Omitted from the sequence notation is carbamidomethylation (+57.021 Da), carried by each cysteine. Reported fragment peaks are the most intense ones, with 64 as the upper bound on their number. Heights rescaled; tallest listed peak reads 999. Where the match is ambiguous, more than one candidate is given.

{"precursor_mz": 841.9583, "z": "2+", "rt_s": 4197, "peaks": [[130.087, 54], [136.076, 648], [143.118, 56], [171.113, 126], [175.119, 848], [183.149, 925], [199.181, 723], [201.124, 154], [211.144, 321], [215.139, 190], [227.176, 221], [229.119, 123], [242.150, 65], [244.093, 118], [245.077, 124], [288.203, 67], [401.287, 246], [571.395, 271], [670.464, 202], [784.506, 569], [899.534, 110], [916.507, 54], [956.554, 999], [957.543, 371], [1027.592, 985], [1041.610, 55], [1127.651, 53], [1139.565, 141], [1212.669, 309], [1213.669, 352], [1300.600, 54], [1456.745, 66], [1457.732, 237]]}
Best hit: ILDEGQAGDNVGLLLR [near certain, 99%]
Mods: none | Share of listed intensity explained: 68% | Observed mass: 1681.902 Da
Interpreted peaks: y1 = 175.119; y2 = 288.203; y3 = 401.287; y5 = 571.395; y6 = 670.464; y7 = 784.506; y8 = 899.534; y9 = 956.554; y10 = 1027.592; y12 = 1212.669; y14 = 1456.745; b2 = 227.176; a2 = 199.181; internal GL-CO = 143.118; internal GL = 171.113; internal LD-CO = 201.124; internal LD = 229.119; internal AGD = 244.093; internal DE = 245.077; y12 iso1 = 1213.669

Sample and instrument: The digesting enzyme was trypsin. The experiment used Q Exactive as its mass spectrometer.